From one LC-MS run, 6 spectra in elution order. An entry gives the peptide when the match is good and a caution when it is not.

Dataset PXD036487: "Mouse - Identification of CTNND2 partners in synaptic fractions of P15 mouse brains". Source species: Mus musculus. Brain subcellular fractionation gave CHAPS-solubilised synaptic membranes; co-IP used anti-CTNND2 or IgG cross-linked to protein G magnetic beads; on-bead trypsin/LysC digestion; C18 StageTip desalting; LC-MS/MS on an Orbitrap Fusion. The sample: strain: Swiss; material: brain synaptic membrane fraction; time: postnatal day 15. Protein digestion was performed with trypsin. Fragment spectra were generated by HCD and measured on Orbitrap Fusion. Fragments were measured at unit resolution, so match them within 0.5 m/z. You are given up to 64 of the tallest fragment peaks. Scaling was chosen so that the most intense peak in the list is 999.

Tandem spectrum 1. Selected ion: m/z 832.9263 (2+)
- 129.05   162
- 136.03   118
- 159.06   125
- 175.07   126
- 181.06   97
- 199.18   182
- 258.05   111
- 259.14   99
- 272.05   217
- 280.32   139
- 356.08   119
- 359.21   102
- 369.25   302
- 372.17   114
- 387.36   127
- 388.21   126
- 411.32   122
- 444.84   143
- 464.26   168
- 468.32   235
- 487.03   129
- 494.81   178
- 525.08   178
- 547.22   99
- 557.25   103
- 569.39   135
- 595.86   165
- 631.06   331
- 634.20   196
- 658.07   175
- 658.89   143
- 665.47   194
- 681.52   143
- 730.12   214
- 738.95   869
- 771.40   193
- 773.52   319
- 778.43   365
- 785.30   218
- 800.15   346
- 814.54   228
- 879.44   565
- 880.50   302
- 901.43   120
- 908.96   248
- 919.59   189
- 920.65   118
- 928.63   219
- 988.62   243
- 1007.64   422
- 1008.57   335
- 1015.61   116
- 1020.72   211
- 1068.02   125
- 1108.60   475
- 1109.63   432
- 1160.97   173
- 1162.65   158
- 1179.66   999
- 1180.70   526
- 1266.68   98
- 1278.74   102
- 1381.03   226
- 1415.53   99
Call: TSPTVATQTGASVTSTR (prob. 99%)
Fragment annotation: {"175.07": "y1", "464.26": "y4", "778.43": "y8", "879.44": "y9", "1007.64": "y10", "1108.60": "y11", "1179.66": "y12", "1278.74": "y13", "738.95": "y15++", "387.36": "b4", "557.25": "b6", "1015.61": "b11", "1162.65": "y12-NH3", "631.06": "y13-H2O++", "369.25": "b4-H2O", "468.32": "b5-H2O", "359.21": "a4", "880.50": "y9 M+1", "1008.57": "y10 M+1", "1180.70": "y12 M+1"}

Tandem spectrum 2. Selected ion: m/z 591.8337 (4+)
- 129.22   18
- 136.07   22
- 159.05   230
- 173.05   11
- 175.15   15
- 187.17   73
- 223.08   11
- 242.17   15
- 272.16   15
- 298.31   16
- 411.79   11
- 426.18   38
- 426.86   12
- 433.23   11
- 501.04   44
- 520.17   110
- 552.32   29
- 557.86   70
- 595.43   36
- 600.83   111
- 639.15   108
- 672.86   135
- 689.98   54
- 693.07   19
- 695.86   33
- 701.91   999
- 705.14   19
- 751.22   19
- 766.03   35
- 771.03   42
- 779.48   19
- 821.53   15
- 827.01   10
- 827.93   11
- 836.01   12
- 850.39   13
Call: no peptide assigned

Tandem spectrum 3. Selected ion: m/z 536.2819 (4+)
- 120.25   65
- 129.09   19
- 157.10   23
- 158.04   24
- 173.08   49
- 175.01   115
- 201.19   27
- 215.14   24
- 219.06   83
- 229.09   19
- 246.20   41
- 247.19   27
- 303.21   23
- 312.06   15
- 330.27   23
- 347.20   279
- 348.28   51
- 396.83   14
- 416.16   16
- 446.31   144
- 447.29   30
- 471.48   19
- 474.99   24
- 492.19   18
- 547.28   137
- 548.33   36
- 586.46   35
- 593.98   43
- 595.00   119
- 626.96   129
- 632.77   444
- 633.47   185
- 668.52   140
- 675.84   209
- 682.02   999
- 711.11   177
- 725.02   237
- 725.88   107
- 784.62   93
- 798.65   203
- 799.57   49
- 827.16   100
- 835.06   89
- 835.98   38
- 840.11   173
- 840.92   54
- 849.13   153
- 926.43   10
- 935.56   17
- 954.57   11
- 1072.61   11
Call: VFNREEQERFIFTVTAR (prob. 99%)
Fragment annotation: {"175.01": "y1", "246.20": "y2", "347.20": "y3", "446.31": "y4", "547.28": "y5", "954.57": "y8", "632.77": "y15+++", "682.02": "y16+++", "668.52": "b10++", "725.02": "b11++", "798.65": "b12++", "849.13": "b13++", "157.10": "y1-H2O", "158.04": "y1-NH3", "330.27": "y3-NH3", "840.11": "b13-H2O++", "219.06": "a2", "595.00": "b9++ or y14+++", "120.25": "immonium F", "447.29": "y4 M+1", "548.33": "y5 M+1"}

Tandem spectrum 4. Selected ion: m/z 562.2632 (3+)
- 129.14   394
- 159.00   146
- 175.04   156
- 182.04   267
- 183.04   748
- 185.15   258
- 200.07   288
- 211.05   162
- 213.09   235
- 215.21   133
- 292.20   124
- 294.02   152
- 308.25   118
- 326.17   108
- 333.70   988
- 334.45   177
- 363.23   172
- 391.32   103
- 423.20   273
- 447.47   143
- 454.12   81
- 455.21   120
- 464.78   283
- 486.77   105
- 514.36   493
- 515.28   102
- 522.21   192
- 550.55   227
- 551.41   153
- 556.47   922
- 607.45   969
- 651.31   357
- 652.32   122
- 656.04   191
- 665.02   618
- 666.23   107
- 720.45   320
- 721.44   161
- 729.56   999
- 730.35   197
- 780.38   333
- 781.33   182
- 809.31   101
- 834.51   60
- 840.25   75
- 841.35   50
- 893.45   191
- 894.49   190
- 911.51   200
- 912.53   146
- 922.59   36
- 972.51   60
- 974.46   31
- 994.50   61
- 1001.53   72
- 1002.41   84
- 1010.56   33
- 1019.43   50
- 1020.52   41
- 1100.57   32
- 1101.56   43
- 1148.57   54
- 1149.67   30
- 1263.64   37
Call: QVEDGEVFDFRGMR (prob. 99%)
Fragment annotation: {"175.04": "y1", "363.23": "y3", "182.04": "y3++", "333.70": "y5++", "391.32": "y6++", "464.78": "y7++", "514.36": "y8++", "607.45": "y10++", "665.02": "y11++", "729.56": "y12++", "486.77": "y12+++", "1019.43": "b9", "1010.56": "y8-NH3", "656.04": "y11-H2O++", "720.45": "y12-H2O++", "211.05": "b2-NH3", "454.12": "b4-H2O", "455.21": "b4-NH3", "1001.53": "b9-H2O", "1148.57": "b10-H2O", "200.07": "a2", "556.47": "parent-H2O+++", "1149.67": "b10-H2O M+1"}

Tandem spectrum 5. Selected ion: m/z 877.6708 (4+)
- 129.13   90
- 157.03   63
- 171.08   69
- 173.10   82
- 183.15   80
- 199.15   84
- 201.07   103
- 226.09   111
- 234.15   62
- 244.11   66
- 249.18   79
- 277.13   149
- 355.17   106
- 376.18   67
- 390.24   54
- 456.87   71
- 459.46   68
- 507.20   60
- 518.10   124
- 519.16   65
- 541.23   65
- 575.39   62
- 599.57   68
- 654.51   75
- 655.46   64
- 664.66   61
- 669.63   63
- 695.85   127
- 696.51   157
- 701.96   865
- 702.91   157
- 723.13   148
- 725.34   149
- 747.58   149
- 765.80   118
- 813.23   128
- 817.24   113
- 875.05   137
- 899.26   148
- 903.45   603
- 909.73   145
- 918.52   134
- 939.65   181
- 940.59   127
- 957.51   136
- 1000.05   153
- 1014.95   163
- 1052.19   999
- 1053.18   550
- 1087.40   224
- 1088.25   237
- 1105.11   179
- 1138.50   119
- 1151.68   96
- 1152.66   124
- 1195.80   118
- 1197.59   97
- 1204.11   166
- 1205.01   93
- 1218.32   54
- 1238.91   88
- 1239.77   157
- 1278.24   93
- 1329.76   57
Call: FEVAQELTLSSEAPQEADSFMGVESGHIKEGGK (prob. 99%)
Fragment annotation: {"390.24": "y4", "518.10": "y5", "456.87": "y9++", "1197.59": "y12", "599.57": "y12++", "875.05": "y17++", "939.65": "y18++", "669.63": "y19+++", "1052.19": "y20++", "701.96": "y20+++", "1087.40": "y21++", "1195.80": "y23++", "1238.91": "y24++", "277.13": "b2", "376.18": "b3", "575.39": "b5", "817.24": "b7", "918.52": "b8", "129.13": "y1-H2O", "244.11": "y3-NH3", "249.18": "a2"}

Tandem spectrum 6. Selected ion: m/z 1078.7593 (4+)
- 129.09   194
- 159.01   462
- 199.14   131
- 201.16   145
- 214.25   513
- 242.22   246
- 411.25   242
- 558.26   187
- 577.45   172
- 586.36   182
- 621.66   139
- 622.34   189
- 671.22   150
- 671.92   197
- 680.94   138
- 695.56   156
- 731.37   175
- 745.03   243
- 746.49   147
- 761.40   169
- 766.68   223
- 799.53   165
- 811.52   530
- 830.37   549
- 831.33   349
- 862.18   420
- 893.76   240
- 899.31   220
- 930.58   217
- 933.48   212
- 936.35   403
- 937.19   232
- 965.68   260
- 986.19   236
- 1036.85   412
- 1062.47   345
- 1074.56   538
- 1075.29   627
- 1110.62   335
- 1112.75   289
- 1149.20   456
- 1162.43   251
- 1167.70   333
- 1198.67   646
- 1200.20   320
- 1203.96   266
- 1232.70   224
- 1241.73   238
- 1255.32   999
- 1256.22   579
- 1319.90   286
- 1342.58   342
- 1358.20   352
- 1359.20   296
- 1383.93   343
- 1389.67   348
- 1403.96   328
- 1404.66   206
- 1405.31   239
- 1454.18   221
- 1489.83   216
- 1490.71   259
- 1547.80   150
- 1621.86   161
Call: QIADFMASTSHAVFPASSMNFSMMTPINDLHTADSLNLAK (prob. 90%)
Fragment annotation: {"558.26": "y5", "1621.86": "y15", "811.52": "y15++", "862.18": "y16++", "1036.85": "y19++", "1232.70": "y22++", "1319.90": "y24++", "1403.96": "y26++", "936.35": "y26+++", "242.22": "b2", "965.68": "b9", "129.09": "y1-H2O", "201.16": "y2-NH3", "411.25": "b4-NH3", "1342.58": "b13-NH3", "214.25": "a2", "1389.67": "b39+++ or y39-H2O+++", "1074.56": "parent-H2O++++"}